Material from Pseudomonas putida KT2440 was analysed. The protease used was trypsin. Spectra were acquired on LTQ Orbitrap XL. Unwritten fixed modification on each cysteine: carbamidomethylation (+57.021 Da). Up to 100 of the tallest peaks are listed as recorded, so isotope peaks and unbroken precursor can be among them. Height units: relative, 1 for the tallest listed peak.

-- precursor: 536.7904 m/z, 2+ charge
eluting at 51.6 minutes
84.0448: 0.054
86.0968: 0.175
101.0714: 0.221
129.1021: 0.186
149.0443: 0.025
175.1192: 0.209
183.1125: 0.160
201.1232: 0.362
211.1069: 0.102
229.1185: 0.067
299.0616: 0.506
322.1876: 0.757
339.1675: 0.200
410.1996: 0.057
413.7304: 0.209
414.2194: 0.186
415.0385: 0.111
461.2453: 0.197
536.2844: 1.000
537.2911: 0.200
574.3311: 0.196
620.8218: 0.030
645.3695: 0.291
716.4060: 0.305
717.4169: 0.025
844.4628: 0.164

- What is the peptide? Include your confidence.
  EVQAAINATR, 99%

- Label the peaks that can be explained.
  201.1232 a2
716.4060 y7
645.3695 y6
101.0714 Q immonium
175.1192 y1
413.7304 y8-H2O 2+
339.1675 b3-H2O
461.2453 y4
574.3311 y5
414.2194 y8-NH3 2+
86.0968 L/I immonium
844.4628 y8
211.1069 b2-H2O
229.1185 b2
410.1996 b4-H2O
84.0448 E-H2O immonium

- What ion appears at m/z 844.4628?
  The peak at m/z 844.4628 comes from y8, that is, the last 8 residues (QAAINATR), charge 1+.